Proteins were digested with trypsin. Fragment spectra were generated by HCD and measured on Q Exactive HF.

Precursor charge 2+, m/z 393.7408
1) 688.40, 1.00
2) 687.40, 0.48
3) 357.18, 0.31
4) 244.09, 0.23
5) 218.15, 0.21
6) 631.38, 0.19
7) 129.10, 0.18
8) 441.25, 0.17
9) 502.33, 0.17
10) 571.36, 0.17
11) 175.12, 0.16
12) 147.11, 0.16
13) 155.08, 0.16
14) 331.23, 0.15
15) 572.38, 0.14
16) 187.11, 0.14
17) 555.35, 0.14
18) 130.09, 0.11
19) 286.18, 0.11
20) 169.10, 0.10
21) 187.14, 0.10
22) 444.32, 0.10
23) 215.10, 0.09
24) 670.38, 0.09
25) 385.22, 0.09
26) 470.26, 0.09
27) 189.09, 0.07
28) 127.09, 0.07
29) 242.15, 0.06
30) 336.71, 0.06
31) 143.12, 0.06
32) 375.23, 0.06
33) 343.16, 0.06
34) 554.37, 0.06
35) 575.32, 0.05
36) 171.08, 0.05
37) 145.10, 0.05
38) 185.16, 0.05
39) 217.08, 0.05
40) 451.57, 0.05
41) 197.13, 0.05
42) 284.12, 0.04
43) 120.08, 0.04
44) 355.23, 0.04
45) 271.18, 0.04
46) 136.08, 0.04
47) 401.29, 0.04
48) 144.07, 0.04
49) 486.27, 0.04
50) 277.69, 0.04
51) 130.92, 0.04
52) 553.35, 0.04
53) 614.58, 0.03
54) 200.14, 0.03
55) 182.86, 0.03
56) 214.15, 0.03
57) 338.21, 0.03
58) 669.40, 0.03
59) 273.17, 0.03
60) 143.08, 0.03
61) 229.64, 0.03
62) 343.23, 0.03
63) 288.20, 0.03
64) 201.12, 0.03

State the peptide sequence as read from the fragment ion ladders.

The precursor at m/z 393.7408 with charge 2+ has a neutral mass of 785.467 Da.

y ladder (C-terminus first), start = water + proton (19.018):
y1 147.11: +128.09 = K
y2 218.15: +71.04 = A
y3 331.23: +113.08 = L/I
y4 444.32: +113.09 = L/I
y5 572.38: +128.06 = Q
y6 687.40: +115.02 = D
From the last y ion up to MH+: 99.07 = V

b-ion series, N-terminus onward, starting at 1.007 (a proton):
b2 215.10: +214.09 = possibly D + V (order not shown)
b3 343.16: +128.06 = Q

The match is VDQLIAK (calculated mass 785.465 Da). The ladders do not distinguish L from I.

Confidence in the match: 99%
Fragment assignments: 129.10 y1-H2O; 130.09 y1-NH3; 147.11 y1; 187.11 a2; 200.14 y2-H2O; 201.12 y2-NH3; 215.10 b2; 218.15 y2; 331.23 y3; 343.16 b3; 355.23 QLI internal; 357.18 DQL internal; 444.32 y4; 470.26 DQLI internal; 555.35 y5-NH3; 572.38 y5; 669.40 y6-H2O; 687.40 y6